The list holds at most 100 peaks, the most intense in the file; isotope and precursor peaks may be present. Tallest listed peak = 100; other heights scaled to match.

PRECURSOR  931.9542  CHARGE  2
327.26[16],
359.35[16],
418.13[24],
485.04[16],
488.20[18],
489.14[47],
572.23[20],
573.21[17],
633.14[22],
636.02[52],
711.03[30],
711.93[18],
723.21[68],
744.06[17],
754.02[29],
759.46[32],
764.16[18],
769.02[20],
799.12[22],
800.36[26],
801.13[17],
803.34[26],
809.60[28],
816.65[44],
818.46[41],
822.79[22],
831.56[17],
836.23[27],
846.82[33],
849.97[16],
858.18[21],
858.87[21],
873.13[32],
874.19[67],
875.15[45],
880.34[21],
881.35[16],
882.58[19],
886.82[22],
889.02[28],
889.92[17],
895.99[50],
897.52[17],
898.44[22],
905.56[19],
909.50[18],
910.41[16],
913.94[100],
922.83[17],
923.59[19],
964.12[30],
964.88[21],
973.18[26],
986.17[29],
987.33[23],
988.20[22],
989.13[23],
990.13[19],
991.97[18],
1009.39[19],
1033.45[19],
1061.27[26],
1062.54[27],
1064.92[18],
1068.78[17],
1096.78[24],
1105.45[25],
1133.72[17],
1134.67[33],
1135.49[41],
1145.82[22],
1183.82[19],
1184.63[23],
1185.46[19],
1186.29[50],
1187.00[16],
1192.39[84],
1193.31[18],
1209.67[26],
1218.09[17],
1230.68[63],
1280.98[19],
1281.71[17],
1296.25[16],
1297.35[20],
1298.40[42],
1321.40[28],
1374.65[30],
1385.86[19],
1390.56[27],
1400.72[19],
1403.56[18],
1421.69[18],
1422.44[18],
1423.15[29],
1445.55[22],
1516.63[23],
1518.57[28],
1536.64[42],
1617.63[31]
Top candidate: INVNTEC(nem)QLSFAAATR, probability 0.99
Mods: N-ethylmaleimide on C7
Calculated monoisotopic mass: 1861.8992 Da
Explained intensity: 24%
Bond coverage: 12 of 15
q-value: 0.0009
Fragment annotation: {"418.13": "y4", "489.14": "y5 +A", "636.02": "y6 +F", "723.21": "y7 +S", "836.23": "y8 +L", "964.12": "y9 +Q", "1192.39": "y10 +C(nem)", "1321.40": "y11 +E", "1422.44": "y12 +T", "1536.64": "y13 +N", "769.02": "y13^2", "818.46": "y14^2 +V", "327.26": "b3 +INV", "1374.65": "b11", "1445.55": "b12 +A", "1516.63": "b13 +A", "1518.57": "y13-H2O", "1009.39": "b8-H2O", "922.83": "precursor-H2O^2", "1193.31": "y10 M+1"}

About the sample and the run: The digesting enzyme was trypsin. Which instrument and fragmentation? Orbitrap Fusion Lumos and CID. The fragment scans are low resolution (about ±0.5 m/z).